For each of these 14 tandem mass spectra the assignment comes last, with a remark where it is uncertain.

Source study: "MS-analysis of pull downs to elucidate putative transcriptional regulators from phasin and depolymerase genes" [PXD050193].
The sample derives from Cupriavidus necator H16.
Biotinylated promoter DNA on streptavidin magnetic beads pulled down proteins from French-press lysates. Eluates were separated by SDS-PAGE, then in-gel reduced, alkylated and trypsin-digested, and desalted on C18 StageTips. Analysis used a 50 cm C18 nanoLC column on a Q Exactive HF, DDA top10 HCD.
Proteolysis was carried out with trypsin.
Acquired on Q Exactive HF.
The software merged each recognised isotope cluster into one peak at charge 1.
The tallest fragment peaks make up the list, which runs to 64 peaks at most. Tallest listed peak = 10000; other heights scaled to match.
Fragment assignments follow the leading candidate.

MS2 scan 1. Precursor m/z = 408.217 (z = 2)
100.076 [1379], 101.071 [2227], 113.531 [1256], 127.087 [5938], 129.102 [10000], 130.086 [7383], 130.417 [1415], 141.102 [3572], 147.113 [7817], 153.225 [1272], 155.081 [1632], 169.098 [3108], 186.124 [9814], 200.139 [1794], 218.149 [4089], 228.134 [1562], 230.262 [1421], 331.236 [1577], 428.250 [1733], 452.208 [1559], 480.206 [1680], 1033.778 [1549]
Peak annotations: -
Rank 1: not identified

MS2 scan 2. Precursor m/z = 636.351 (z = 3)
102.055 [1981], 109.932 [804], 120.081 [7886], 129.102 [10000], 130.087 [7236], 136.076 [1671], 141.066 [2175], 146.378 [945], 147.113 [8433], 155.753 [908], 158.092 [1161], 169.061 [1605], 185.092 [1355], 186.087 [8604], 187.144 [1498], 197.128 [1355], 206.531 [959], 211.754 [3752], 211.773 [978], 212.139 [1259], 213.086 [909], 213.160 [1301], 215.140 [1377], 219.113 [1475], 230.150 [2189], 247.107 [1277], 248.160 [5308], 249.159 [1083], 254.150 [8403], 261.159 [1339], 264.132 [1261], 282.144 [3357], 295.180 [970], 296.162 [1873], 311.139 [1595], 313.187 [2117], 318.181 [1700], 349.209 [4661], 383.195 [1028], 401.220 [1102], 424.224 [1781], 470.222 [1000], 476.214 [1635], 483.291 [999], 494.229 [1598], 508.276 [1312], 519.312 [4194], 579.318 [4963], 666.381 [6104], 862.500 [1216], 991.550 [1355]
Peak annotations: -
Rank 1: not identified

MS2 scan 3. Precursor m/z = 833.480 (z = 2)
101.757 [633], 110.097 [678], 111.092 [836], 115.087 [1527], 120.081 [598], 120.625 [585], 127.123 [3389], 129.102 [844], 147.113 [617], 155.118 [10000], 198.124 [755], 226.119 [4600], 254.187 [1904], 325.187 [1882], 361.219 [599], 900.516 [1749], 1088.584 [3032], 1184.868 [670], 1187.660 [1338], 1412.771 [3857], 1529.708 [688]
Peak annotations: -
Rank 1: no confident match

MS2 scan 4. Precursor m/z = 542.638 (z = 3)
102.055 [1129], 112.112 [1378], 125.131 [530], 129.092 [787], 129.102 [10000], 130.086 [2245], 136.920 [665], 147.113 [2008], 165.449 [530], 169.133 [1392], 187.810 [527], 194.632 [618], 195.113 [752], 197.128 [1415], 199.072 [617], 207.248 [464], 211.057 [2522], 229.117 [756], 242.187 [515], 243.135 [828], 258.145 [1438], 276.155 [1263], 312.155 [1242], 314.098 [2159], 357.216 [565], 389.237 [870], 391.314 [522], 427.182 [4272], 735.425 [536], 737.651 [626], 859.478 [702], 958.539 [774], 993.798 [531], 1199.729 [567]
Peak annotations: 129.102 -> y1-H2O, 130.086 -> y1-NH3, 147.113 -> y1, 197.128 -> y3++
Rank 1: KAIGSYRDQITFVK
Reliability: 60%

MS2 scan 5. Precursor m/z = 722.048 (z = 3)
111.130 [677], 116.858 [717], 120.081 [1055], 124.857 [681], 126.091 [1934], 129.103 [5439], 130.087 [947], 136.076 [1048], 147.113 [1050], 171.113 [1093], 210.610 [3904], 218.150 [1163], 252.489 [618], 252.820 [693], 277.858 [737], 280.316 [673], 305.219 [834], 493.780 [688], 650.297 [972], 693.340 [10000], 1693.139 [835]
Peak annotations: -
Rank 1: unknown

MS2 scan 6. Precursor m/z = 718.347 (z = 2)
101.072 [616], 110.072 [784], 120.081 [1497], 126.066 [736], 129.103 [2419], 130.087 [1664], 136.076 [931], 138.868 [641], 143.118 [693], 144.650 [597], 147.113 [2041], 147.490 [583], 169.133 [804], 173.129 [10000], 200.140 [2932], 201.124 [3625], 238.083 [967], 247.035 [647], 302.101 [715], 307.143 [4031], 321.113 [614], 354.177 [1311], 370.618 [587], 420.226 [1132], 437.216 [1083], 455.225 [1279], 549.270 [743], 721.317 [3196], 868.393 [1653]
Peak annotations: -
Rank 1: unidentified

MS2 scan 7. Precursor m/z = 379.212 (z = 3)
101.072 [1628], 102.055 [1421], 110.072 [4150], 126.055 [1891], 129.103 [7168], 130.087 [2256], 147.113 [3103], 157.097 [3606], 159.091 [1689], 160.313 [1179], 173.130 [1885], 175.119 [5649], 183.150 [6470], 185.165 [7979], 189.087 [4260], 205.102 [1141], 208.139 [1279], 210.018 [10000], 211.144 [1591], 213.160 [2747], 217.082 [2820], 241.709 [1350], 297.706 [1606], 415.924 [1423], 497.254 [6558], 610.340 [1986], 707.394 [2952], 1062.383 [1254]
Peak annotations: 185.165 -> a2, 497.254 -> y5, 175.119 -> y1, 110.072 -> H immonium, 707.394 -> y7, 213.160 -> b2, 610.340 -> y6, 102.055 -> E immonium
Rank 1: IVSEPLGGAHR
Reliability: 90%

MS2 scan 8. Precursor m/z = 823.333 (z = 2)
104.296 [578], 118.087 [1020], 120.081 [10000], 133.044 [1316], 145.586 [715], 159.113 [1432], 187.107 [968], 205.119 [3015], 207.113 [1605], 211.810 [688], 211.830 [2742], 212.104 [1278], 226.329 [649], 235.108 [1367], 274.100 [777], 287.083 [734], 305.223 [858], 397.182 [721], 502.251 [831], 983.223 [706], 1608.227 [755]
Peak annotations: 120.081 -> F immonium, 205.119 -> y2, 207.113 -> internal-SF-CO, 235.108 -> internal-SF, 133.044 -> C(cam) immonium, 212.104 -> b2, 118.087 -> y1, 187.107 -> y2-H2O, 397.182 -> b4
Rank 1: NPNASTTC[+57.0215]GC[+57.0215]GSSFSV
Reliability: 90%

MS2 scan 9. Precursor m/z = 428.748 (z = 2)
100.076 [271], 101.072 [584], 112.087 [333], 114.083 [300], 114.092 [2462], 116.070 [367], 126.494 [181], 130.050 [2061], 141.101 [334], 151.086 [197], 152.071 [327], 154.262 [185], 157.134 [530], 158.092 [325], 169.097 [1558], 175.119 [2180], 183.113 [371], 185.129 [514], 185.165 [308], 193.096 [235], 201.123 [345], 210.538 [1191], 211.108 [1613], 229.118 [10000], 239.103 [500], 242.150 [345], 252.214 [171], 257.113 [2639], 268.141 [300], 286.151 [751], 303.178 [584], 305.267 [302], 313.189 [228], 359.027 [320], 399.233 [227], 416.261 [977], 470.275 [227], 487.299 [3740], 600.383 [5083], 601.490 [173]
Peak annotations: -
Rank 1: none found

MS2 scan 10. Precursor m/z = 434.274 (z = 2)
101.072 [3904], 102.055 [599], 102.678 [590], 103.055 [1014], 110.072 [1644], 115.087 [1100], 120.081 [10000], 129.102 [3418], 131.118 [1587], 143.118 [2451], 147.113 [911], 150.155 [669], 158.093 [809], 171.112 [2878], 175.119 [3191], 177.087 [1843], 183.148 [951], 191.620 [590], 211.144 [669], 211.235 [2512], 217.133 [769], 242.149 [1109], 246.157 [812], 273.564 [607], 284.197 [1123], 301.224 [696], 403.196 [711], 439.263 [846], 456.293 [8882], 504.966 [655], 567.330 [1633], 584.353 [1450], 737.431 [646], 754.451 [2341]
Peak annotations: 456.293 -> y4, 101.072 -> Q immonium, 175.119 -> y1, 171.112 -> b2, 143.118 -> a2, 754.451 -> y7, 567.330 -> y5-NH3, 584.353 -> y5, 284.197 -> b3, 242.149 -> internal-LQ, 183.148 -> internal-PI-CO, 439.263 -> y4-NH3, 246.157 -> y2, 158.093 -> y1-NH3, 211.144 -> internal-PI, 737.431 -> y7-NH3
Rank 1: LGLQPIAR
Reliability: 95%

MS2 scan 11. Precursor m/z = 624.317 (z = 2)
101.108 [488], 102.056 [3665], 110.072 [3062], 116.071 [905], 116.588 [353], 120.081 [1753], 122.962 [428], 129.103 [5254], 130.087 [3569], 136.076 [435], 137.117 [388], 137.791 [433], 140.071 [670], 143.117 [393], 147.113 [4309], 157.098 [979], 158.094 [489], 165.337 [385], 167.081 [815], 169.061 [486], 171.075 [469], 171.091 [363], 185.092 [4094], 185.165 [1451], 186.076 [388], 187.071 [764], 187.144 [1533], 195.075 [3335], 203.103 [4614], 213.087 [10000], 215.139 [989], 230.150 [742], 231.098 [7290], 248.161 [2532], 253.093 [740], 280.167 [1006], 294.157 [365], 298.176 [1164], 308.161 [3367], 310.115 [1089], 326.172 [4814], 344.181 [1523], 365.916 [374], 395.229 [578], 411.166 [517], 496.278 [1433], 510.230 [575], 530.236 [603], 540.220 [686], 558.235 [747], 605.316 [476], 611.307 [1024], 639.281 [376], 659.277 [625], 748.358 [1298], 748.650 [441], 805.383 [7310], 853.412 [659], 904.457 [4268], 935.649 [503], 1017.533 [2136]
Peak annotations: -
Rank 1: unassigned

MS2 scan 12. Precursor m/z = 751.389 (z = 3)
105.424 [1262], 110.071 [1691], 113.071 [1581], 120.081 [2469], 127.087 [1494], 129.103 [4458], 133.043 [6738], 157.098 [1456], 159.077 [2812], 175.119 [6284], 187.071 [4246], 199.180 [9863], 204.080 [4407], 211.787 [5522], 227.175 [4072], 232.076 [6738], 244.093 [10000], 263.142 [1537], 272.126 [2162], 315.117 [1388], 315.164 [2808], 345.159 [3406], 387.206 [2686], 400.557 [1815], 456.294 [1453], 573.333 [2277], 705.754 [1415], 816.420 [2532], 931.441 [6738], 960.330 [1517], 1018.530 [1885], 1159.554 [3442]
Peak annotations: -
Rank 1: none found

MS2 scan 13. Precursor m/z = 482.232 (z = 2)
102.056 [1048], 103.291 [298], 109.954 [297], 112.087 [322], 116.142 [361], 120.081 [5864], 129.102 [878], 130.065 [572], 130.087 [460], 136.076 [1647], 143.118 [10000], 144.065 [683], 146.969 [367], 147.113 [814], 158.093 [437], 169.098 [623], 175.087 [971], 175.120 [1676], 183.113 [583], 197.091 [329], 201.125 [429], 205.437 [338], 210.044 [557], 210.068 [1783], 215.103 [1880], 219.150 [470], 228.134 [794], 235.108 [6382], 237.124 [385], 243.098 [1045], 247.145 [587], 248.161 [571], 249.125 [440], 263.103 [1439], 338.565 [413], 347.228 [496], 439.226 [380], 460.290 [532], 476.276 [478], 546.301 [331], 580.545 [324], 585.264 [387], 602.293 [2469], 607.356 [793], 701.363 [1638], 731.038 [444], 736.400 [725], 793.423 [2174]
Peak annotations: 235.108 -> a2, 120.081 -> F immonium, 602.293 -> y4, 175.120 -> y1, 136.076 -> Y immonium, 701.363 -> y5, 263.103 -> b2, 158.093 -> y1-NH3, 585.264 -> y4-NH3, 439.226 -> y3, 112.087 -> R-NH3 immonium
Rank 1: DFVYTYR
Reliability: 60%

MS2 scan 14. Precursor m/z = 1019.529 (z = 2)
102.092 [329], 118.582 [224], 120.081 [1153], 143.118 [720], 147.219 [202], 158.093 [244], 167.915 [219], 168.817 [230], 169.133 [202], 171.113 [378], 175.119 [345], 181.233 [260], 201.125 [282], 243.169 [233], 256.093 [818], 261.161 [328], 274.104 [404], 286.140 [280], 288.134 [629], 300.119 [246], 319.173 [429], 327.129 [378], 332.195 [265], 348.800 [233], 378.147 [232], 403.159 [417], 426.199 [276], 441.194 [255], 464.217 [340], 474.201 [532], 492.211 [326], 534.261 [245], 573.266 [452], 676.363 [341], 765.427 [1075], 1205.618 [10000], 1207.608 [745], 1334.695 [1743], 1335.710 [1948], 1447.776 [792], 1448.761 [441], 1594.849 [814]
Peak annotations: -
Rank 1: unassigned